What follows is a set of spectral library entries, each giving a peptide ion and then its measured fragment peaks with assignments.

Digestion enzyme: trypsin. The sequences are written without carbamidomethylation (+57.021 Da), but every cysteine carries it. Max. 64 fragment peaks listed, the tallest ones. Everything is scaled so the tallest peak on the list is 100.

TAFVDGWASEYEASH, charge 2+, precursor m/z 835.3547
200.130 | 5
219.144 | 12
243.105 | 5 <y2+>
286.035 | 4
320.156 | 50 <b3+>
328.167 | 4
356.136 | 4
357.252 | 4
391.228 | 10 <a4+>
419.223 | 13 <b4+>
437.727 | 6
441.092 | 5
443.182 | 11 <y4+>
471.330 | 5
533.242 | 5
534.250 | 19 <b5+>
577.272 | 6
578.823 | 6
591.267 | 12 <b6+>
591.307 | 5
602.285 | 8
610.302 | 6
621.952 | 5
642.180 | 4
675.779 | 7 <y12++>
678.301 | 6
706.580 | 4
713.325 | 4
715.329 | 5
727.398 | 6
735.302 | 6 <y6+>
746.811 | 5
748.343 | 7
749.357 | 6 <a7+>
759.341 | 6 <b7-H2O+>
777.359 | 14 <b7+>
780.623 | 5
787.890 | 6
798.367 | 6
807.875 | 6
818.341 | 5
820.392 | 5
822.321 | 24 <y7+>
823.364 | 7
826.355 | 5 <precursor-H2O++>
833.401 | 6
847.878 | 6
849.382 | 5
865.844 | 5
893.359 | 52 <y8+>
913.967 | 4
947.523 | 6
1042.457 | 5
1079.448 | 13 <y9+>
1093.535 | 5
1136.467 | 10 <y10+>
1177.517 | 5
1251.431 | 5
1303.518 | 8
1397.452 | 5
1497.625 | 39 <y13+>
1669.703 | 100 <precursor+>
1671.814 | 16
1674.719 | 17
Estimated probability: 99%

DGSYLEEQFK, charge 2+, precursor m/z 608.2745
223.101 | 2
223.110 | 2
224.101 | 2
242.074 | 7 <b3-H2O+>
249.152 | 3
251.097 | 2
260.082 | 12 <b3+>
276.109 | 2
277.149 | 3 <y2-NH3+>
284.140 | 2
290.107 | 4
294.176 | 15 <y2+>
297.291 | 2
308.122 | 2 <int(GSY)>
328.144 | 2
355.156 | 5
360.114 | 3
377.143 | 11
387.130 | 4
387.146 | 6 <int(EEQ)>
395.150 | 8 <a4+>
404.189 | 2
405.136 | 21 <b4-H2O+>
405.207 | 5 <y3-NH3+>
420.225 | 2
422.233 | 8 <y3+>
423.144 | 15 <b4+>
470.229 | 2 <y7-NH3++>
489.159 | 2
489.191 | 2
490.225 | 6
491.210 | 3
493.218 | 2
509.236 | 3
513.740 | 3 <y8-NH3++>
518.215 | 4 <b5-H2O+>
522.252 | 3 <y8++>
533.267 | 5 <y4-H2O+>
536.231 | 10 <b5+>
551.278 | 30 <y4+>
556.186 | 2
571.930 | 2
590.260 | 3
647.290 | 3
662.308 | 9 <y5-H2O+>
663.291 | 6 <y5-NH3+>
665.272 | 3 <b6+>
680.321 | 96 <y5+>
756.379 | 2
793.404 | 100 <y6+>
804.385 | 2
911.445 | 3
916.389 | 9
938.452 | 3 <y7-H2O+>
956.466 | 44 <y7+>
979.452 | 5
999.454 | 7
1025.486 | 9 <y8-H2O+>
1043.492 | 4 <y8+>
1055.435 | 4
1080.478 | 5
1180.506 | 7
1197.526 | 21
1214.508 | 12
Estimated probability: 99%

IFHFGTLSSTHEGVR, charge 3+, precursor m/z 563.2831
242.145 | 4
265.150 | 3
270.147 | 3
280.136 | 4
285.126 | 10
285.135 | 4
296.155 | 4
299.155 | 4 <y5++>
313.186 | 4
342.159 | 5
354.221 | 4
355.149 | 4
374.273 | 4
380.197 | 3
386.949 | 4
398.214 | 19 <b3+>
411.151 | 4
428.199 | 4 <y8-NH3++>
460.252 | 11 <y4+>
463.192 | 4
465.231 | 9
466.244 | 3
466.795 | 4
468.063 | 5
469.235 | 6
491.252 | 4
497.271 | 4
519.918 | 7
525.936 | 4
532.276 | 8
543.310 | 4
543.783 | 4 <y10++>
551.602 | 3
553.263 | 3
556.287 | 3
572.791 | 5
587.388 | 4
597.304 | 11 <y5+>
599.315 | 4
600.348 | 10
637.312 | 5 <y12-NH3++>
640.307 | 4
698.310 | 3
698.357 | 5 <y6+>
711.443 | 4
713.449 | 4
739.411 | 4
785.383 | 15 <y7+>
786.398 | 13
788.443 | 5
795.423 | 12
872.421 | 19 <y8+>
912.430 | 5
985.491 | 9 <y9+>
1125.464 | 11
1125.558 | 54 <y11-H2O+>
1290.633 | 42 <y12+>
1427.690 | 100 <y13+>
1574.748 | 21 <y14+>
1574.876 | 24
1584.745 | 11
1687.681 | 10
1687.838 | 77 <precursor+>
1687.957 | 33
Estimated probability: 99%